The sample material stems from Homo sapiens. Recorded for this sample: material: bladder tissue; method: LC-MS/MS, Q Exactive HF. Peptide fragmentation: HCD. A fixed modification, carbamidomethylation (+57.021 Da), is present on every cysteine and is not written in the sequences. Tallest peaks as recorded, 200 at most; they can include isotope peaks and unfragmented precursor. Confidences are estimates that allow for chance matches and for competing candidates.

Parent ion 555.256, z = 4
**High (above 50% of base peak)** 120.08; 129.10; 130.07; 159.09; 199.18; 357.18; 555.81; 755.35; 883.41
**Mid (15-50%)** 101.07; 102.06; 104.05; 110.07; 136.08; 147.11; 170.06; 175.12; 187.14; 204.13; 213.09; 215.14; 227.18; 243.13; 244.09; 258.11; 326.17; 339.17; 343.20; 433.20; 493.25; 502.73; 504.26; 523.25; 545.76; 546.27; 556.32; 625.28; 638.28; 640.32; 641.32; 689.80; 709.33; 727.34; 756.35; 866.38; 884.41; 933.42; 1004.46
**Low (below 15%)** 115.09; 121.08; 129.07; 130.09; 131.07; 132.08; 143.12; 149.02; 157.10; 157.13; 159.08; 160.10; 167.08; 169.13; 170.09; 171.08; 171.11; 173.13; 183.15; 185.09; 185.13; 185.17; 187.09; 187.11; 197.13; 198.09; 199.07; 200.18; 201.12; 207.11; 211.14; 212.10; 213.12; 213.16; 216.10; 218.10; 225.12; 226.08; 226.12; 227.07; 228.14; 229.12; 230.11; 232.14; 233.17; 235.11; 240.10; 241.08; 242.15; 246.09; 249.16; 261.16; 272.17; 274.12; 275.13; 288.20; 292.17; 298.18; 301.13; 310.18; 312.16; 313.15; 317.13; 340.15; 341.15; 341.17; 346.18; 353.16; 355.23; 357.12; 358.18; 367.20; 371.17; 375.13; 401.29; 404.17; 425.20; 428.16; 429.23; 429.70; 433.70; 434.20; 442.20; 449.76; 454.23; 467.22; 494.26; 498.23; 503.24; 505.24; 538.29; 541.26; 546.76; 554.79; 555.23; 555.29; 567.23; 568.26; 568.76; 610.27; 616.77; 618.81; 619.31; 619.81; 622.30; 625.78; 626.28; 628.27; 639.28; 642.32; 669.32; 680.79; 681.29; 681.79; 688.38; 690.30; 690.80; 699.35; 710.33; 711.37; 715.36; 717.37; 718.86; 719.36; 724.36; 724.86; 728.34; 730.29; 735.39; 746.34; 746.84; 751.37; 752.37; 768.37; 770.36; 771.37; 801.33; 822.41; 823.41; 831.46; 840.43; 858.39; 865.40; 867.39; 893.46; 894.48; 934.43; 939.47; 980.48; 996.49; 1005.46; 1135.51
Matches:
  QEVPSWLENMAYEHHYKG (confidence 99%)
Modifications: none | Elemental formula: C100H140N26O30S | Monoisotopic mass: 2216.9949 Da | Matched intensity: 35% | Backbone bonds with an ion: 15 of 17 | Order taken from the database: Q1-E2, K17-G18
Identified fragments:
- y2, 204.13
- y3, 367.20
- y4, 504.26
- y5, 641.32
- y6, 770.36
- y7, 933.42
- y7(2+), 467.22
- y8, 1004.46
- y8(2+), 502.73
- y9, 1135.51
- y9(2+), 568.26
- y10(2+), 625.28
- y11(2+), 689.80
- y12(2+), 746.34
- b2, 258.11
- b3, 357.18
- b4, 454.23
- b5, 541.26
- b6, 727.34
- b7, 840.43
- y2-NH3, 187.11
- y10-NH3(2+), 616.77
- y11-H2O(2+), 680.79
- b2-H2O, 240.10
- b2-NH3, 241.08
- b3-H2O, 339.17
- b3-NH3, 340.15
- b5-H2O, 523.25
- b6-H2O, 709.33
- b7-H2O, 822.41
- a1, 101.07
- a2, 230.11
- a6, 699.35
- int(NMA), 317.13
- int(EVP), 326.17
- int(PSW-H2O), 353.16
- int(ENM-H2O), 357.12
- int(PSW), 371.17
- int(ENM), 375.13
- int(EHH), 404.17
- int(HYK), 429.23
- int(YEHH), 567.23
- imm. E, 102.06
- imm. M, 104.05
- imm. H, 110.07
- imm. Y, 136.08
- imm. W, 159.09
- imm. W+i, 160.10
- b3+i, 358.18
- y8(2+)+i, 503.24
- y9(2+)+i, 568.76
- y10(2+)+i, 625.78
- y10(2+)+2i, 626.28
- y5+i, 642.32
- y11(2+)+i, 690.30
- y11(2+)+2i, 690.80
- b6-H2O+i, 710.33
- b6+i, 728.34
- y6+i, 771.37
- b7-H2O+i, 823.41
- y7+i, 934.43
- y8+i, 1005.46